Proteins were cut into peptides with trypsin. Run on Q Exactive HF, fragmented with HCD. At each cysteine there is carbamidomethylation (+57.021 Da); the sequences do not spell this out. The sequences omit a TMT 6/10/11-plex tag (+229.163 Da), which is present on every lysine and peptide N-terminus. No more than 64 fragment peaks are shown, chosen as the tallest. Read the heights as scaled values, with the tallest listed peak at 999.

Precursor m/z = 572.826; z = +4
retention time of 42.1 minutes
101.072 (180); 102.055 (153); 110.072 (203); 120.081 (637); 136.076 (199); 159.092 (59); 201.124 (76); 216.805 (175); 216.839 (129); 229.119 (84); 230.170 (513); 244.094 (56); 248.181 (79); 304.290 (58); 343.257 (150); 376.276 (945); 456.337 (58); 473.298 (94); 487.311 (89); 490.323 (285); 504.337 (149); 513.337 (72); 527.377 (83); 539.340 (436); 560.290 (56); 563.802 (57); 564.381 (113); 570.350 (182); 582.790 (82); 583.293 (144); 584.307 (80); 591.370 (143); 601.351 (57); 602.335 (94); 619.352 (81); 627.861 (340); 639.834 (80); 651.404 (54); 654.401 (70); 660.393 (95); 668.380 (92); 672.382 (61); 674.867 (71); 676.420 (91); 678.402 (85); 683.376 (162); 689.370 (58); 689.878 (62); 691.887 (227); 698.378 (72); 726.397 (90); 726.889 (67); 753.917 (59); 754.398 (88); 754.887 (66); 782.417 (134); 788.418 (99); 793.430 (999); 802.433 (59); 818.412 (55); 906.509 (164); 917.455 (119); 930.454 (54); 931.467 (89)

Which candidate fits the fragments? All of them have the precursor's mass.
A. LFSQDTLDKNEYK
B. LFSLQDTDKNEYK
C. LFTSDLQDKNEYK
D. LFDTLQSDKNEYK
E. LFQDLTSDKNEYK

The peptide is LFTSDLQDKNEYK (C).

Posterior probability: 0.99
Matched peaks: 101.072 [Q immonium], 102.055 [E immonium], 120.081 [F immonium], 136.076 [Y immonium], 201.124 [internal DL-CO], 229.119 [internal DL], 230.170 [tag ion], 244.094 [internal QD], 343.257 [b1], 376.276 [y1], 490.323 [b2], 539.340 [y2], 570.350 [y5^2], 591.370 [b3], 601.351 [internal QDK], 619.352 [y6-NH3^2], 627.861 [y6^2], 660.393 [b4-H2O], 668.380 [y3], 678.402 [b4], 683.376 [y7-NH3^2], 691.887 [y7^2], 782.417 [y4], 793.430 [b5], 802.433 [b10-NH3^2], 906.509 [b6]